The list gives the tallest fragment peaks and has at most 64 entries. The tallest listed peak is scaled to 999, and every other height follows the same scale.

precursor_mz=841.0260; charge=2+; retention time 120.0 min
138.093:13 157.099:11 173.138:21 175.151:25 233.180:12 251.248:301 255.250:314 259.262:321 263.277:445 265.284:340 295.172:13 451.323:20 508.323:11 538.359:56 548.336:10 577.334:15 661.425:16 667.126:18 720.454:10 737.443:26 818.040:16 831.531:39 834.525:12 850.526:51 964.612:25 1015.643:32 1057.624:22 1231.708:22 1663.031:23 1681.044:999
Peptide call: (+304.21)-VGSLGLLAQSK(+304.21)
ID confidence: fairly high
Modifications: a TMTpro tag on the N-terminus and a TMTpro tag on K11
Chemical formula: C63[13C]14H135N15[15N]4O21
Bond coverage: 7 of 10
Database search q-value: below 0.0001
Neutral mass: 1680.037 Da
Assigned peaks:
mz,ion
1681.044,prec
538.359,y2
850.526,y5
831.531,b6
1015.643,b8
737.443,y4
451.323,y1
661.425,b4
548.336,b3

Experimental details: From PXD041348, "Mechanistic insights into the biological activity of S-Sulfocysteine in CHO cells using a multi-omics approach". Material from Cricetulus griseus was analysed. Sample details: run type: fraction series; strain: CHO-K1 GS; material: cells; extract: tryptic peptides, high pH reversed-phase fraction; fraction: fraction 4. Digested with trypsin. Spectra from timsTOF Pro.